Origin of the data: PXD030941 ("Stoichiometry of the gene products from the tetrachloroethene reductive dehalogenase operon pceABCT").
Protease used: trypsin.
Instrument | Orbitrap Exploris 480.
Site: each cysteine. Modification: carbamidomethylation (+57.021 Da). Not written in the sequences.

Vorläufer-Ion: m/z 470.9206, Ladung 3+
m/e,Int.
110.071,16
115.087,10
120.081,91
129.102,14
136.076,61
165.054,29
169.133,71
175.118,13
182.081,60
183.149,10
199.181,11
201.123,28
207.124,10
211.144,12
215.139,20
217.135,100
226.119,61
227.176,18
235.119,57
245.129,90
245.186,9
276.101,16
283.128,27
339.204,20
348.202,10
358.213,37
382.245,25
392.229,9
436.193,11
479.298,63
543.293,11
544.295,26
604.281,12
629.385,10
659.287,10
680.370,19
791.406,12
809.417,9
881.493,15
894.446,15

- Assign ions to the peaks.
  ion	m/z
y2 +LL	245.19
y3 +H	382.25
y4 +P	479.30
y6 +SN	680.37
y7 +E	809.42
b2 +LM	245.13
y2-H2O	227.18
y7-H2O	791.41
a2	217.14
internal PHL	348.20
internal PFI	358.21
internal SNPH	436.19
Imm-H	110.07
Imm-F	120.08

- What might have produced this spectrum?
  LMPFIESNPHLL
Confidence in the match: 99%

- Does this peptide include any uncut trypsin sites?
  No missed cleavages.

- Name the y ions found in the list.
  y2, y3, y4, y6 and y7.